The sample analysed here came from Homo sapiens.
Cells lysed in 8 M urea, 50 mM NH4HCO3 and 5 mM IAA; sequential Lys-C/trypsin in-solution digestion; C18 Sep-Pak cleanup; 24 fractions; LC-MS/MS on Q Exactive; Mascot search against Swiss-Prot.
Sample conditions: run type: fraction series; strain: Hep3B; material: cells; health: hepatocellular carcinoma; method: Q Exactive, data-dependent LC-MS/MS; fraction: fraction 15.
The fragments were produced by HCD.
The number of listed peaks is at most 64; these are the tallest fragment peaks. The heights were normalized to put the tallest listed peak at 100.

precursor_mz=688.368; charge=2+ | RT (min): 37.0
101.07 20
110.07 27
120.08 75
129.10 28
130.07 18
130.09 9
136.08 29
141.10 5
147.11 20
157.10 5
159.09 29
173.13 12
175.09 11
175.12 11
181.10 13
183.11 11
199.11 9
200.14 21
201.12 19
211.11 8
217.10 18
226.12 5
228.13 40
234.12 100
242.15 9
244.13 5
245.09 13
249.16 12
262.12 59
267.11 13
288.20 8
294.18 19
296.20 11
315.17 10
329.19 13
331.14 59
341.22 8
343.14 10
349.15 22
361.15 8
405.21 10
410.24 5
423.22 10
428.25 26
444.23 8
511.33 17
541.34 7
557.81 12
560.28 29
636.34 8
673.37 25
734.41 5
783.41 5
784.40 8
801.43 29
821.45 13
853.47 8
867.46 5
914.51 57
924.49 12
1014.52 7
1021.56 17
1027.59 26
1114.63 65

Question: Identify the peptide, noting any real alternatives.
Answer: NFSILQLHEFK (prob. 90%)

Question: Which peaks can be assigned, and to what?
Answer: y1 at 147.11, y2 at 294.18, y3 at 423.22, y4 at 560.28, y5 at 673.37, y6 at 801.43, y7 at 914.51, y8 at 1027.59, y9 at 1114.63, y9²⁺ at 557.81, b2 at 262.12, b3 at 349.15, y1-H2O at 129.10, y1-NH3 at 130.09, y3-H2O at 405.21, y6-H2O at 783.41, y6-NH3 at 784.40, b2-NH3 at 245.09, b3-H2O at 331.14, b4-H2O at 444.23, a2 at 234.12, SI-CO internal at 173.13, SI-H2O internal at 183.11, SI internal at 201.12, LQ internal at 242.15, HE internal at 267.11, immonium Q at 101.07, immonium H at 110.07, immonium F at 120.08

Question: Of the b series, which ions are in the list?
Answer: b2 and b3.

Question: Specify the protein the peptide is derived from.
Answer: Syndetin (VPS50, Q96JG6), residues 477 to 487.

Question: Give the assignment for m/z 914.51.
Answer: Ion y7 is the peak at m/z 914.51: the last 7 residues (LQLHEFK), charge 1+.

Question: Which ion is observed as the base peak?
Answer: It is a2 at m/z 234.12: the first 2 residues (NF), charge 1+, minus CO.